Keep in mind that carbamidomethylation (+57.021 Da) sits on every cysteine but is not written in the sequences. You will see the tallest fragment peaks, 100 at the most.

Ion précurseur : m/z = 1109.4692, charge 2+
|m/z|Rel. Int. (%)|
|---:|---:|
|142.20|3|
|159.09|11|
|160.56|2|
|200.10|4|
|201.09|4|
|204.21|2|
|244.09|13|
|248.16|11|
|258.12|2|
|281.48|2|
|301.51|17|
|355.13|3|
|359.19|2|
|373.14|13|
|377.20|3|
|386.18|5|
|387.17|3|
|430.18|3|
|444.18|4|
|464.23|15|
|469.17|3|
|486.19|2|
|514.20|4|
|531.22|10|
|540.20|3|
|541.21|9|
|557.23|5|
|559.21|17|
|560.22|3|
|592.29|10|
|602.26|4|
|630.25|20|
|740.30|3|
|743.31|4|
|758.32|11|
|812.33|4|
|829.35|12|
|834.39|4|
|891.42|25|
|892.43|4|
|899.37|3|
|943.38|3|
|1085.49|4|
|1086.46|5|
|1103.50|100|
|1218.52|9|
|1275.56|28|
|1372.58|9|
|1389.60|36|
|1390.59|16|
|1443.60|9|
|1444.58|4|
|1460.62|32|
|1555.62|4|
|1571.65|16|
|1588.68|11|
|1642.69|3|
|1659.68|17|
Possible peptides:
1) GDAEWAQANGDPDGNQQSETK (0.99)
Modified residues: none | Chemical formula: C89H132N28O39 | Calculated monoisotopic mass: 2216.9206 Da | Error: +1.4 ppm | Share of listed intensity explained: 81% | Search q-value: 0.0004 | Source protein: TIMELESS-interacting protein (TIPIN, Q5F416) | Species: Gallus gallus | Neutral mass: 2216.924 Da | Residues whose order the peaks leave open: G1-A3, P12-D13, N15-Q16, T20-K21
Annotation:
mz,ion
159.09,imm(W)
200.10,int(AQ)
201.09,int(AE)
244.09,b3
248.16,y2
258.12,int(WA)
355.13,b4-18
359.19,y3-18
373.14,b4
377.20,y3
386.18,int(WAQ)
464.23,y4
531.22,a5
541.21,b5-18
559.21,b5
592.29,y5
602.26,a6
630.25,b6
740.30,b7-18
758.32,b7
812.33,b8-17
829.35,b8
834.39,y7
891.42,y8
943.38,b9
1085.49,y10-18
1086.46,y10-17
1103.50,y10
1218.52,y11
1275.56,y12
1372.58,y13-17
1389.60,y13
1443.60,y14-17
1460.62,y14
1571.65,y15-17
1588.68,y15
1642.69,y16-17

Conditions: The sample: organism: Gallus gallus; fraction: high-pH fraction 7. The digestion used trypsin. Precursors were fragmented using HCD; instrument: Q Exactive.